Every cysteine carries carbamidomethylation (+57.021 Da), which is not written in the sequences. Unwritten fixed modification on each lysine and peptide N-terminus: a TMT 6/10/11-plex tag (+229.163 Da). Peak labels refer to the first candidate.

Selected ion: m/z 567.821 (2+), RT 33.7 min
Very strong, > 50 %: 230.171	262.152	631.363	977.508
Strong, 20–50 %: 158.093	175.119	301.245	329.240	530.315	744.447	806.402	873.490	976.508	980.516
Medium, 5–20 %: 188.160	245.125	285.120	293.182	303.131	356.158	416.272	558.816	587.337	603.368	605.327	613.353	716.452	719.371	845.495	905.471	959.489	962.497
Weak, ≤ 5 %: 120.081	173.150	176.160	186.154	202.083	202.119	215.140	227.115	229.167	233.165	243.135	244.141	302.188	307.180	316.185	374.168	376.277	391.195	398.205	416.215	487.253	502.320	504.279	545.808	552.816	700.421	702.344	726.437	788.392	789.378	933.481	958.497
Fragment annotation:
m/z 175.12: y1 +R
m/z 262.15: y2 +S
m/z 391.20: y3 +E
m/z 504.28: y4 +L
m/z 605.33: y5 +T
m/z 719.37: y6 +N
m/z 806.40: y7 +S
m/z 329.24: b1 +V
m/z 416.27: b2 +S
m/z 530.32: b3 +N
m/z 631.36: b4 +T
m/z 744.45: b5 +L
m/z 873.49: b6 +E
m/z 158.09: y1-NH3
m/z 244.14: y2-H2O
m/z 245.13: y2-NH3
m/z 374.17: y3-NH3
m/z 487.25: y4-NH3
m/z 702.34: y6-NH3
m/z 788.39: y7-H2O
m/z 789.38: y7-NH3
m/z 613.35: b4-H2O
m/z 726.44: b5-H2O
m/z 301.25: a1
m/z 502.32: a3
m/z 603.37: a4
m/z 716.45: a5
m/z 845.50: a6
m/z 558.82: precursor-H2O²⁺
m/z 202.08: SN internal
m/z 215.14: TL internal
m/z 243.14: LE internal
m/z 285.12: SNT-H2O internal
m/z 303.13: SNT internal
m/z 416.22: SNTL internal
m/z 230.17: intact tag
Proposed peptide: VSNTLESR
ID confidence: 0.99
Formula: C44[13C]4H84N13[15N]O17
Matched intensity: 73%
Precursor neutral mass: 1133.627 Da

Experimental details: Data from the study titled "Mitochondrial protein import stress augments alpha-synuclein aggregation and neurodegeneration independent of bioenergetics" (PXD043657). The sample was obtained from Mus musculus. Triton X-100 insoluble spinal cord fraction, EasyPep trypsin/Lys-C digestion, TMT labelling, pooled, high-pH reversed-phase fractionation into 8 fractions, 135 min nanoLC gradient, Orbitrap Fusion Lumos, MS2 at 50k resolution. Conditions of this sample: material: spinal cord, Triton X-100 insoluble fraction; extract: 0.5% Triton X-100 insoluble fraction. The peptides come from proteins digested with trypsin. Instrument | Orbitrap Fusion Lumos.